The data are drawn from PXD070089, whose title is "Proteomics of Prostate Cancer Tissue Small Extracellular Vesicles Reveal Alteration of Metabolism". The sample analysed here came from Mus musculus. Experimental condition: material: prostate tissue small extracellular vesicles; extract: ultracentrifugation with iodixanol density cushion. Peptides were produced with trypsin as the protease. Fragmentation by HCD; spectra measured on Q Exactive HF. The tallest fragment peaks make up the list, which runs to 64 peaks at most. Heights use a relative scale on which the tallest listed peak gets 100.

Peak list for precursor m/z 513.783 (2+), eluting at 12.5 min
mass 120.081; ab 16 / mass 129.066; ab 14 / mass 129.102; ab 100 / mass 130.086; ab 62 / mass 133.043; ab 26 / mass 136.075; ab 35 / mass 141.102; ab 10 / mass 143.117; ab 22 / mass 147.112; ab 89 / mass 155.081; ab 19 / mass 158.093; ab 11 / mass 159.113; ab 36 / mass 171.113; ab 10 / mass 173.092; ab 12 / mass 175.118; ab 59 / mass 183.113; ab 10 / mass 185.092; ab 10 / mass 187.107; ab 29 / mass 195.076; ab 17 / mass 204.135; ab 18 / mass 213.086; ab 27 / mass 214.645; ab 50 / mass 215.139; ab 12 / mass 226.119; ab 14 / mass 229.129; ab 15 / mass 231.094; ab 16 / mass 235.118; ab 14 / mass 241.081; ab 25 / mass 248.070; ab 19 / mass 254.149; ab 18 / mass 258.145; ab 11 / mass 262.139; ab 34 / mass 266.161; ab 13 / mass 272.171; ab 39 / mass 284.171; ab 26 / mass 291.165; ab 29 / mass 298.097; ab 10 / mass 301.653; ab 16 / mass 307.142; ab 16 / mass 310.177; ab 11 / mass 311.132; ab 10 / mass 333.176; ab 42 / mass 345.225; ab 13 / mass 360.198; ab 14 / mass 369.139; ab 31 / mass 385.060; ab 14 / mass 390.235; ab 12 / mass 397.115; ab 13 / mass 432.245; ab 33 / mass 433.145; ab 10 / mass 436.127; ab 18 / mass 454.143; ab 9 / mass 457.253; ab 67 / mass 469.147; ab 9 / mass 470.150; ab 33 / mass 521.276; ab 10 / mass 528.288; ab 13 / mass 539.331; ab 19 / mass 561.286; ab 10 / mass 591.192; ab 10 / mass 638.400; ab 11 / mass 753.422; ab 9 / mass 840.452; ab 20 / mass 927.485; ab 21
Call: VSSDVAALHK
ID confidence: almost certain, 99%
PTMs: none | Formula: C44H75N13O15 | Theoretical neutral mass: 1025.5506 Da | Bond coverage: 7 of 9 | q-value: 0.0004 | Organism: Mus musculus | Observed mass: 1025.551 Da | Cleavage: one end was not made by the enzyme
Fragment annotation:
ion	m/z
y1-H2O	129.102
y1-NH3	130.086
y1	147.112
a2	159.113
b2	187.107
y2-H2O	266.161
y2	284.171
y5	539.331
y6	638.400
y7	753.422
y8	840.452
y9	927.485